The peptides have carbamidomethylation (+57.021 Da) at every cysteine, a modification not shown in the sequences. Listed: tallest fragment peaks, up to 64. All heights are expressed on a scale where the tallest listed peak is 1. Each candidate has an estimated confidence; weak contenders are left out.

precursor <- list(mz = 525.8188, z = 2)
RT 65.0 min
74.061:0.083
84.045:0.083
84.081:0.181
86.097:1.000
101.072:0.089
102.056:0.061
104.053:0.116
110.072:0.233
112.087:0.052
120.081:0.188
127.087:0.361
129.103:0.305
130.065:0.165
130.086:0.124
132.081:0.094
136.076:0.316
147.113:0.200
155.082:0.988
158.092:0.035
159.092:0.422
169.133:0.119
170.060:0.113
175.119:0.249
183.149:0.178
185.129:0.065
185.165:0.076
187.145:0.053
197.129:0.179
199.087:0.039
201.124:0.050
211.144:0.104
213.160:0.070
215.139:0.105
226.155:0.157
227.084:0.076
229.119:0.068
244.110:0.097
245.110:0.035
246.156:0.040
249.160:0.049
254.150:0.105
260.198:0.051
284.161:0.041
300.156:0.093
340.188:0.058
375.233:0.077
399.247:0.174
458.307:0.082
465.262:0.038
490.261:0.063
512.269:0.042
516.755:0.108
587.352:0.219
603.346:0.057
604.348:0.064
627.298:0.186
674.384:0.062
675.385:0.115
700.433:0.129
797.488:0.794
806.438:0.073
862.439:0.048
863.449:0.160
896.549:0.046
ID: GPVPLEVLAR (confidence 0.99)
Modifications: none
Error: -0.3 ppm
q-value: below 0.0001
Precursor neutral mass: 1049.623 Da
Peak labels: y(1) +R at 175.119 | y(2) +A at 246.156 | y(4) +VL at 458.307 | y(5) +E at 587.352 | y(6) +L at 700.433 | y(7) +P at 797.488 | y(7)^2+ at 399.247 | y(8) +V at 896.549 | b(2) +GP at 155.082 | b(3) +V at 254.150 | y(1)-NH3 at 158.092 | b(7)-H2O at 674.384 | a(2) at 127.087 | a(3) at 226.155 | internal PV-CO at 169.133 | internal PL-CO at 183.149 | internal LA at 185.129 | internal VL-CO at 185.165 | internal PV at 197.129 | internal EV-CO at 201.124 | internal PL at 211.144 | internal VL at 213.160 | internal EV at 229.119 | internal PLE at 340.188 | immonium E-H2O at 84.045 | immonium L/I at 86.097 | immonium E at 102.056 | immonium R-NH3 at 112.087
Probable co-eluting peptide: WGMAIDLSR [z=2] - b(2) at 244.110 | y(3) at 375.233 | y(4) at 490.261 | y(5) at 603.346 | y(8) at 862.439

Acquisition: The sample was obtained from Myxococcus xanthus DK 1622. Protease used: trypsin. MS instrument: Q Exactive.